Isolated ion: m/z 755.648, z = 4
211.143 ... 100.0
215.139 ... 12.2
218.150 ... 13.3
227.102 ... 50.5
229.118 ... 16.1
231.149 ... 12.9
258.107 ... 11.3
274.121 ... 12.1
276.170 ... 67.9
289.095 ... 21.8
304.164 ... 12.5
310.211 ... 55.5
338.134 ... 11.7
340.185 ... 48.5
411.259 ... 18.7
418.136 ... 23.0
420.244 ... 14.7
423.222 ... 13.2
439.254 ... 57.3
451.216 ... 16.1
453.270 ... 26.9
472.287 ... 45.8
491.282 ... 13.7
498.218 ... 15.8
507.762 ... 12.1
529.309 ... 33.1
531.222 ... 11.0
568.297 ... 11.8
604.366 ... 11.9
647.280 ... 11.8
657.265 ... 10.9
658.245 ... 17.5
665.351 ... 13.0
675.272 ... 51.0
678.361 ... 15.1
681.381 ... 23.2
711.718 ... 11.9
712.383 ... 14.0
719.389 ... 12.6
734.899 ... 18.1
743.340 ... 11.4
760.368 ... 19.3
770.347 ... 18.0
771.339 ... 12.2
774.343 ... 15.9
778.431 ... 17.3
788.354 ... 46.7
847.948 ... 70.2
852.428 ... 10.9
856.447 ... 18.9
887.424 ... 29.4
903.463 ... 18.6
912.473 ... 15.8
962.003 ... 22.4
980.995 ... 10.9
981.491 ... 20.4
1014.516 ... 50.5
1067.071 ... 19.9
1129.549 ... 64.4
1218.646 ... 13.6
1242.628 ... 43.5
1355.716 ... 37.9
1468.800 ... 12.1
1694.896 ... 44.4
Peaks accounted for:
- y2, 218.150
- y4, 420.244
- y5, 491.282
- y6, 604.366
- y7, 719.389
- y8, 856.447
- y10, 1014.516
- y10²⁺, 507.762
- y11, 1129.549
- y12, 1242.628
- y13, 1355.716
- y13²⁺, 678.361
- y14, 1468.800
- y14²⁺, 734.899
- y16, 1694.896
- y16²⁺, 847.948
- y17²⁺, 912.473
- y18²⁺, 962.003
- y20²⁺, 1067.071
- y20³⁺, 711.718
- b2, 274.121
- b4, 531.222
- b6, 675.272
- b7, 788.354
- b8, 887.424
- y17-H2O²⁺, 903.463
- b6-H2O, 657.265
- b6-NH3, 658.245
- b7-H2O, 770.347
- b7-NH3, 771.339
- a6, 647.280
- a7, 760.368
- PI internal, 211.143
- EP internal, 227.102
- VE internal, 229.118
- QE internal, 258.107
- C[Carbamidomethyl]Q internal, 289.095
- LVP internal, 310.211
- PEI internal, 340.185
- C[Carbamidomethyl]QE internal, 418.136
- PIVE internal, 439.254
- PEIL internal, 453.270
- PIVEPE internal, 665.351
- PEILID internal, 681.381
Suggested sequence: IC[Carbamidomethyl]QESGLVPIVEPEILIDGTHDLATTAK (99%)
PTMs: carbamidomethylation on C2 | Elemental formula: C132H219N33O45S | Monoisotopic mass: 3018.5584 Da | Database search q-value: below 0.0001 | Protein's organism: Phaeodactylum tricornutum

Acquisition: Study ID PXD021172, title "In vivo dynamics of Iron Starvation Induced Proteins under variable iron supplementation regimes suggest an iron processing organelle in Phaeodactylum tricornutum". The biological material was derived from Phaeodactylum tricornutum. Sample conditions: material: cells. For digestion, trypsin was used. MS used: Q Exactive Plus.